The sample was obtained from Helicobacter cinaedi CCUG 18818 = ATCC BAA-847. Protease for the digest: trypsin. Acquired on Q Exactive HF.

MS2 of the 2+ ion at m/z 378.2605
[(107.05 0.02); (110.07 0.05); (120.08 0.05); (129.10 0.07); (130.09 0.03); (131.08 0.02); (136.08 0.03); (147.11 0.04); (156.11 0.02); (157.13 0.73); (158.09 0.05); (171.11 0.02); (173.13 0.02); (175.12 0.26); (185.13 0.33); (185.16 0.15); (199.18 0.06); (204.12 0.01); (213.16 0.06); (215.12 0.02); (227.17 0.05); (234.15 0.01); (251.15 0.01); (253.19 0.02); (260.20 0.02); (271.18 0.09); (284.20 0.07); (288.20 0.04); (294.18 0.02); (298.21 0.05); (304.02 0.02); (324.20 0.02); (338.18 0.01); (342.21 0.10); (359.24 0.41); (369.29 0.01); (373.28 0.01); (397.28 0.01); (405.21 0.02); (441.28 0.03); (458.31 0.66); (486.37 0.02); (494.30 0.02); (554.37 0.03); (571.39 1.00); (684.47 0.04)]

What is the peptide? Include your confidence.
ALLVAIR
Estimated confidence: 99%

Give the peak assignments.
571.39,y5
157.13,a2
458.31,y4
359.24,y3
185.13,b2
175.12,y1
185.16,internal-LV-CO
342.21,y3-NH3
271.18,y2-NH3
284.20,internal-LVA
199.18,internal-LL-CO
213.16,internal-LV
298.21,b3
158.09,y1-NH3
227.17,internal-LL
288.20,y2
684.47,y6
441.28,y4-NH3
554.37,y5-NH3
171.11,internal-VA
369.29,a4
397.28,b4

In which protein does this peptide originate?
histidine kinase (cheA, A0AAI8QHY6), residues 99 to 105.

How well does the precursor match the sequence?
The error is -0.1 ppm relative to the theoretical m/z of 378.2605.

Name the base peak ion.
Ion: y5. m/z: 571.39. Corresponds to the last 5 residues (LVAIR), charge 1+.

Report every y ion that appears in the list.
y1, y2, y3, y4, y5 and y6.